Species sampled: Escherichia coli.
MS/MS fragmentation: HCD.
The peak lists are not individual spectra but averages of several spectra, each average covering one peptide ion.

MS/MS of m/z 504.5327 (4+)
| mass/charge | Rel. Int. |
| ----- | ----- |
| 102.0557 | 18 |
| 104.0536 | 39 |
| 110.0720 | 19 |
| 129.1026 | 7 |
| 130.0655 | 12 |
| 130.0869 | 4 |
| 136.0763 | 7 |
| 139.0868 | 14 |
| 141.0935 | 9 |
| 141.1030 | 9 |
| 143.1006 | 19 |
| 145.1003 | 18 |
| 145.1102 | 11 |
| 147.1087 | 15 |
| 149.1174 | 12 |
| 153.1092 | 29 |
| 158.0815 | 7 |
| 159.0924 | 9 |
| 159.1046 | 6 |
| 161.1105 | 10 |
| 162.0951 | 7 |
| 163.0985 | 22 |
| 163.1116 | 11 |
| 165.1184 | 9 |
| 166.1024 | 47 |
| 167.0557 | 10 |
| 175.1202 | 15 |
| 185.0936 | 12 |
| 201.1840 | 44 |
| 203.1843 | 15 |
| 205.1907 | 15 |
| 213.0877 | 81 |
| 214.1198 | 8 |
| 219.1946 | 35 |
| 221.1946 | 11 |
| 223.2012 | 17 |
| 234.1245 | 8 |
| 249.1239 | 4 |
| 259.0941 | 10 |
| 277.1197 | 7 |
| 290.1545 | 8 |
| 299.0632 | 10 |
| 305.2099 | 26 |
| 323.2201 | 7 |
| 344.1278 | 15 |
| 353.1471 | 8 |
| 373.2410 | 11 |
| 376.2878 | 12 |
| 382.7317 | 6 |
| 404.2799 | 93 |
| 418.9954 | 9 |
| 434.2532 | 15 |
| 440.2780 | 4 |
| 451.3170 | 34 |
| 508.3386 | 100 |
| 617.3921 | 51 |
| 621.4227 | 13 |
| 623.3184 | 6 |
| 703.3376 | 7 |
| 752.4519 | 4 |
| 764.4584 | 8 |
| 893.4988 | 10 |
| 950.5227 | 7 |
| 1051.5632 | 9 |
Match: [+304.2054]-VVNFEGTPDMIGK[+304.2054]
Certainty: very strong, 99%
Other possibilities: nothing close
Formula: C76[13C]14H147N21[15N]2O26S; Theoretical neutral mass: 2014.1019 Da; From protein: tRNA-2-methylthio-N(6)-dimethylallyladenosine synthase (miaB, P0AEI1); Position in protein: 409-421; Residues whose order the peaks leave open: V2-N3, P8-M10
Identified fragments: 102.06 = Imm-E | 104.05 = Imm-M | 305.21 = tag ion | 344.13 = internal PDM | 376.29 = a1 | 404.28 = b1 | 451.32 = y1 | 508.34 = y2 | 617.39 = b3 | 621.42 = y3 | 764.46 = b4 | 893.50 = b5 | 950.52 = b6 | 1051.56 = b7